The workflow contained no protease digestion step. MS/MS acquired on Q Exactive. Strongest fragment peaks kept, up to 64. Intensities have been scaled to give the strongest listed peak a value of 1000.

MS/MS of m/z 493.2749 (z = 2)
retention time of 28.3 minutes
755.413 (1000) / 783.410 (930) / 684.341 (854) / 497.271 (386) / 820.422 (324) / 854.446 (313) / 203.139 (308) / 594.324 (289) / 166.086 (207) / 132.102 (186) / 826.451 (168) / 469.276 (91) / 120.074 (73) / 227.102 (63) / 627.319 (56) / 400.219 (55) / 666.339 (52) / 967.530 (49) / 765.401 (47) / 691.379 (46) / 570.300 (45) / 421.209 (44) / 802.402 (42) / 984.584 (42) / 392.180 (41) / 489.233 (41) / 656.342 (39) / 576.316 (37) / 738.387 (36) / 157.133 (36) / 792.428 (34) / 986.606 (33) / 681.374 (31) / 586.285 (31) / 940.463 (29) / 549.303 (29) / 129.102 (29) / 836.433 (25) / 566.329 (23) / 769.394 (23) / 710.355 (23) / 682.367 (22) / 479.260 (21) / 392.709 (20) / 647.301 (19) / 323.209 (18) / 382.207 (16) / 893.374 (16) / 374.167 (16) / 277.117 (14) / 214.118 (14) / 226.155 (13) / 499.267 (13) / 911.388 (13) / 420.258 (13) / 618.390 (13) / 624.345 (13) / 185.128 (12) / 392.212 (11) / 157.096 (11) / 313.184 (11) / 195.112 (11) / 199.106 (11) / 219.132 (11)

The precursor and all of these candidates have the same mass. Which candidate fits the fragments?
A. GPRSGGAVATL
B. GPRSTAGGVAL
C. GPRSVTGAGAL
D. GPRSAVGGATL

B, i.e. GPRSTAGGVAL.

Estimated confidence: very strong
What each peak is:
- 132.10: y(1)
- 203.14: y(2)
- 499.27: b(5)
- 570.30: b(6)
- 627.32: b(7)
- 684.34: b(8)
- 783.41: b(9)
- 392.21: b(9)²⁺
- 854.45: b(10)
- 185.13: y(2)-H2O
- 765.40: b(9)-H2O
- 836.43: b(10)-H2O
- 656.34: a(8)
- 755.41: a(9)
- 826.45: a(10)
- 129.10: internal GV-CO
- 157.10: internal GV
- 214.12: internal GGV
Likely co-fragmented peptide: KPSSPPPEF (2+), giving y(1) 166.09, b(2) 226.16, b(3) 313.18, y(3) 392.18, b(4) 400.22, y(4) 489.23, b(5) 497.27, y(5) 586.29, b(6) 594.32, b(7) 691.38, b(8) 820.42